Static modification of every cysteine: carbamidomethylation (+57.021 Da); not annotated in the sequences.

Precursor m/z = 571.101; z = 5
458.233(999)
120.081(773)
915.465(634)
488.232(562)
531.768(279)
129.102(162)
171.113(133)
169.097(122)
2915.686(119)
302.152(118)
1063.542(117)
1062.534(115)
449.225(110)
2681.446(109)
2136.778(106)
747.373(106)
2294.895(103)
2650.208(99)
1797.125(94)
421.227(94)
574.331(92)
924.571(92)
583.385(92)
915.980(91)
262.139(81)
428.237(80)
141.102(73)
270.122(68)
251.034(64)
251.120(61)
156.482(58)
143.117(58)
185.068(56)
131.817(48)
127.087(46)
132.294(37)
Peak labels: 262.139 (y2); 488.232 (y4); 747.373 (y6); 915.465 (y8); 458.233 (y8++); 1062.534 (y9); 531.768 (y9++); 171.113 (b2); 302.152 (b3); 449.225 (b4); 129.102 (y1-H2O); 143.117 (a2); 421.227 (a4); 141.102 (internal PA-CO); 169.097 (internal PA); 120.081 (imm(F)); 1063.542 (y9 isotope)
Possible peptides:
  VAMFLTDSNNIKEVLLFPAMKPEDK selected as M+1	highly likely, 90%
Modifications: none | Matched intensity: 75% | Bond coverage: 8 of 24 | Protein's organism: Homo sapiens | Neutral mass: 2850.469 Da (M+1 peak) | Order taken from the database: V1-A2, L5-L16, P18-A19, M20-K21, P22-E23, D24-K25

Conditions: The sample material stems from Homo sapiens. Cleavage enzyme: trypsin. Ion dissociation was performed by HCD.